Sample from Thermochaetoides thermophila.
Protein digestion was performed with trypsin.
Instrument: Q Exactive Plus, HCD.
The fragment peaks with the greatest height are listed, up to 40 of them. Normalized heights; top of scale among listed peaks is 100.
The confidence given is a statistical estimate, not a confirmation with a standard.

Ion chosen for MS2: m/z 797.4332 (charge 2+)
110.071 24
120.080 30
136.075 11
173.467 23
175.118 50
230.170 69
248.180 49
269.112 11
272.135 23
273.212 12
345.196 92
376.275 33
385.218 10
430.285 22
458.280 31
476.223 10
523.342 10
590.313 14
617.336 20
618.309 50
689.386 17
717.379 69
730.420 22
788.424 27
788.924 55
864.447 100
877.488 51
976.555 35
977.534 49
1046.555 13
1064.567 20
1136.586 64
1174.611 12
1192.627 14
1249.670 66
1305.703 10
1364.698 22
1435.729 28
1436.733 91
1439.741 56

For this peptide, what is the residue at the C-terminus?
R, arginine.

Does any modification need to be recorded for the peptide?
Yes (a TMT 6/10/11-plex tag on the N-terminus and carbamidomethylation on C3).

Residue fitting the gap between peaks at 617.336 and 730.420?
The difference is 113.084, which corresponds to leucine or isoleucine (L/I), residue mass 113.084.

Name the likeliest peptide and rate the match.
1. [+229.1629]-DIC[+57.0215]VFISQLNR	0.99

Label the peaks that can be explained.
{"864.447": "b(5)", "345.196": "b(1)", "230.170": "intact tag", "717.379": "b(4)", "1249.670": "y(10)", "1136.586": "y(9)", "788.924": "precursor-17^2", "877.488": "y(7)", "618.309": "b(3)", "175.118": "y(1)", "977.534": "b(6)", "976.555": "y(8)", "458.280": "b(2)", "120.080": "immonium F", "788.424": "precursor-18^2", "272.135": "y(2)-17", "730.420": "y(6)", "430.285": "a(2)", "1064.567": "b(7)", "617.336": "y(5)", "689.386": "a(4)", "1192.627": "b(8)", "590.313": "a(3)", "1046.555": "b(7)-18", "1174.611": "b(8)-18", "1305.703": "b(9)", "385.218": "y(3)-17"}

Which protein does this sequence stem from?
Serine/threonine-protein phosphatase 2A activator (CTHT_0042360, G0SAI0, Chaetomium thermophilum), residues 97 to 107.